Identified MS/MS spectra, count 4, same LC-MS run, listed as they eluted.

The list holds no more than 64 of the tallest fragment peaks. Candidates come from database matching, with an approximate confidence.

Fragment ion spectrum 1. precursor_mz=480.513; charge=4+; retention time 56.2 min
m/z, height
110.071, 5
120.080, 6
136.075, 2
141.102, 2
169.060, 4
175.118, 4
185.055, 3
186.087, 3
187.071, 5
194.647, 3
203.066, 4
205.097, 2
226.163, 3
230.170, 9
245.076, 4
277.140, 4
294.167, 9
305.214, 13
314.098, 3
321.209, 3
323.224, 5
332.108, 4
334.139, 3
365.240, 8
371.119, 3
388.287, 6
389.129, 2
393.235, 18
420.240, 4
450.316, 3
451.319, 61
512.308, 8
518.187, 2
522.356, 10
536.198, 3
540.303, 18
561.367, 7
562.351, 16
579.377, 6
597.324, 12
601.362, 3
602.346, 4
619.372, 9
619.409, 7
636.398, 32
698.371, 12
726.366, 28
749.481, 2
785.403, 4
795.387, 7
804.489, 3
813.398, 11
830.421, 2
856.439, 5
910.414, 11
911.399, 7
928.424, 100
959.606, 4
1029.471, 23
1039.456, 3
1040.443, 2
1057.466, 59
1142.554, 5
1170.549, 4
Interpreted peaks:
mz,ion
451.319,y1
226.163,y1++
579.377,y2
636.398,y3
749.481,y4
294.167,b2
393.235,b3
540.303,b4
597.324,b5
726.366,b6
813.398,b7
928.424,b8
1057.466,b9
1170.549,b10
561.367,y2-H2O
562.351,y2-NH3
619.372,y3-NH3
277.140,b2-NH3
795.387,b7-H2O
910.414,b8-H2O
911.399,b8-NH3
1039.456,b9-H2O
1040.443,b9-NH3
365.240,a3
512.308,a4
698.371,a6
785.403,a7
1029.471,a9
1142.554,a10
169.060,internal-GE-H2O
185.055,internal-SD-H2O
186.087,internal-GQ
187.071,internal-GE
203.066,internal-SD
205.097,internal-FG
245.076,internal-DE
314.098,internal-ESD-H2O
332.108,internal-ESD
334.139,internal-FGE
389.129,internal-GESD
110.071,Imm-H
120.080,Imm-F
305.214,tag ion
Possible identities: {"RHVFGESDELIGQK[+304.2071]": "99%"}

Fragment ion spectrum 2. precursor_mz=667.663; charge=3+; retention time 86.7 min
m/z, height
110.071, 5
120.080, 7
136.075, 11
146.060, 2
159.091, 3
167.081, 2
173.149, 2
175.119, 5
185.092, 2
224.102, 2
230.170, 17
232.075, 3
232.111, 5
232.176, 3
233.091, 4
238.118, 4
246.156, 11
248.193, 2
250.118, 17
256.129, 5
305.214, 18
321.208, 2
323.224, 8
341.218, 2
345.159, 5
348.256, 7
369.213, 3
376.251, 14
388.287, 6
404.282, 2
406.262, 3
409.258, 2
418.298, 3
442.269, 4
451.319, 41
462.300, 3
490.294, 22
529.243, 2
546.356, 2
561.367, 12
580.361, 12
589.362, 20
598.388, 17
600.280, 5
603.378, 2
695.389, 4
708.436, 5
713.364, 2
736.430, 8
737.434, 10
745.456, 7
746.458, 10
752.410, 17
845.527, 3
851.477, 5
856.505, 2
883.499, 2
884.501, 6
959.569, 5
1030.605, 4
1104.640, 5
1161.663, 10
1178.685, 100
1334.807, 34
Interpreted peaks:
mz,ion
451.319,y1
580.361,y2
695.389,y3
752.410,y4
851.477,y5
250.118,a2
136.075,Imm-Y
305.214,tag ion
Possible identities: {"NYPSALC[+57.0215]ALC[+57.0215]VGDEK[+304.2071]": "85%", "anything else": "15%"}

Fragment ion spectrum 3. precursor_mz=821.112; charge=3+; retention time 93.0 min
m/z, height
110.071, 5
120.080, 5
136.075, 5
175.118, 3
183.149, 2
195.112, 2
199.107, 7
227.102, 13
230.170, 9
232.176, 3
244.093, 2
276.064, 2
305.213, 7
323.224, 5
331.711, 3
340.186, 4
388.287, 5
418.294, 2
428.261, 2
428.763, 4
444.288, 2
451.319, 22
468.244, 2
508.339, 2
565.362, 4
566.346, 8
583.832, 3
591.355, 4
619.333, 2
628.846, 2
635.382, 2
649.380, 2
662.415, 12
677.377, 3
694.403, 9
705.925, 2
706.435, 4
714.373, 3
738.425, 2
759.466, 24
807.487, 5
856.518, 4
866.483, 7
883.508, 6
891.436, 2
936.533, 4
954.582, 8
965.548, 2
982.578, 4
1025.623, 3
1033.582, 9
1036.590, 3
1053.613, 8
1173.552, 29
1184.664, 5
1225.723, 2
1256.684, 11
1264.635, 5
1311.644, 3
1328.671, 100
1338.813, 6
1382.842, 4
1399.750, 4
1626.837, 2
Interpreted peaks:
mz,ion
451.319,y1
566.346,y2
694.403,y3
807.487,y4
936.533,y5
1033.582,y6
883.508,b4
982.578,b5
1053.613,b6
1328.671,b8
714.373,b9++
677.377,y3-NH3
591.355,b2-NH3
738.425,b3-NH3
866.483,b4-NH3
965.548,b5-NH3
1036.590,b6-NH3
1311.644,b8-NH3
954.582,a5
1025.623,a6
199.107,internal-PE-CO
227.102,internal-PE
244.093,internal-QD
276.064,internal-C[+57.0215]D
340.186,internal-PEL
468.244,internal-PELQ
120.080,Imm-F
305.213,tag ion
Possible identities: {"[+304.2071]-RFFQVAC[+57.0215]DVPELQDK[+304.2071] picked at isotope +1": "99%"}

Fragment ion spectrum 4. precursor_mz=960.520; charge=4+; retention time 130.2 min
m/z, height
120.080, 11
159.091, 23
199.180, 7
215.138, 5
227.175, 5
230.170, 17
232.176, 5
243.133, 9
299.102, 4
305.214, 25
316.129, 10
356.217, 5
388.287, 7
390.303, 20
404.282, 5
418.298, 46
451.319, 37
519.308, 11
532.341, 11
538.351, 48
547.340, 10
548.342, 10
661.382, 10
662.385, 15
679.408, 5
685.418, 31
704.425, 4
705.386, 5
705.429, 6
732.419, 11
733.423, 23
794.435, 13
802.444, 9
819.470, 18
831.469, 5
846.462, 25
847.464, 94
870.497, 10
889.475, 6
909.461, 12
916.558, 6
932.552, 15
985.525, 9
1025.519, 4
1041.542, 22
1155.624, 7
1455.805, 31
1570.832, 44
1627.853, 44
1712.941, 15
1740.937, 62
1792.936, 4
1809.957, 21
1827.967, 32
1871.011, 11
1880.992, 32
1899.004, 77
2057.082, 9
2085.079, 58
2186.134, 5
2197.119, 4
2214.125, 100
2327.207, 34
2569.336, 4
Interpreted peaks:
mz,ion
451.319,y1
538.351,y2
685.418,y3
870.497,y5
985.525,y6
1155.624,y8
418.298,b1
532.341,b2
679.408,b3
794.435,b4
909.461,b5
1455.805,b7
1570.832,b8
1627.853,b9
1740.937,b10
1827.967,b11
1899.004,b12
2085.079,b13
2214.125,b14
2327.207,b15
2569.336,b17
1025.519,y7-NH3
662.385,b3-NH3
1809.957,b11-H2O
1880.992,b12-H2O
390.303,a1
1712.941,a10
1871.011,a12
2057.082,a13
2186.134,a14
199.180,internal-LI-CO
215.138,internal-EL-CO
227.175,internal-LI
243.133,internal-EL
316.129,internal-WE
356.217,internal-ELI
120.080,Imm-F
159.091,Imm-W
305.214,tag ion
Possible identities: {"[+304.2071]-INFDDNK[+304.2071]DGLSAWELIELIGN[+0.9840]GQFSK[+304.2071] picked at isotope +2": "90%"}

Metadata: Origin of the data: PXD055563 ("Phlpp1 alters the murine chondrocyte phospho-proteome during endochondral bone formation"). The sample comes from Mus musculus. Conditions of this sample: material: chondrocytes; extract: total protein (unenriched); fraction: 10. Protein digestion was performed with trypsin. Note that the instrument was Orbitrap Fusion Lumos.